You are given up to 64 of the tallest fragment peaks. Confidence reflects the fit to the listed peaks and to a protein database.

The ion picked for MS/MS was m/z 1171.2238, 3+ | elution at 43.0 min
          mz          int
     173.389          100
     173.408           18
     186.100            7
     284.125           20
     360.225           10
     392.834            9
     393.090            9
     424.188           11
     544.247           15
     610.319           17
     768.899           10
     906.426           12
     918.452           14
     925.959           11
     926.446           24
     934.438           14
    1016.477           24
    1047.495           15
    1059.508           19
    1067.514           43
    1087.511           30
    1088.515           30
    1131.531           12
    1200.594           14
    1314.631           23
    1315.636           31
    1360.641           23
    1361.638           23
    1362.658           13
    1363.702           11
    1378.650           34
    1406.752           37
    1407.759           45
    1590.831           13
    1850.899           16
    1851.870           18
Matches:
* AASGGYGLIDGTDTVPADPYYLNLANEYSYNVK [0.90]
Modified residues: none | Calculated mass: 3510.6467 Da | Explained intensity: 46% | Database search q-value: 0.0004 | Protein: Heme-binding protein A (hbpA, A0A0D8FTQ9) | Measured neutral mass: 3510.650 Da | Specificity: one end was not made by the enzyme | Residues whose order the peaks leave open: A1-I9, D10-V15, P16-D18, P19-L22, N26-Y28, S29-Y30, N31-K33
Marked peaks: y18++ = 1067.51, b15 = 1378.65, y11 isotope = 1315.64, y9 isotope = 1088.52, y9 = 1087.51, y8 = 1016.48, y24++ = 1361.64, b15-H2O = 1360.64, y11 = 1314.63, PAD internal = 284.13, y5 = 610.32, y15 = 1850.90, y10 = 1200.59, PYY internal = 424.19, y15++ = 925.96, y3 = 360.23

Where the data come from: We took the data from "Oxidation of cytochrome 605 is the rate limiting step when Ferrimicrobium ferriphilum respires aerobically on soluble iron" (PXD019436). The biological material was derived from Ferrimicrobium acidiphilum DSM 19497. Sample details: run type: fraction series; strain: DSM 19497; material: cells; fraction: basic reverse phase fraction 11. The proteins underwent trypsin digestion. The spectra come from Orbitrap Fusion, and fragmentation was by HCD.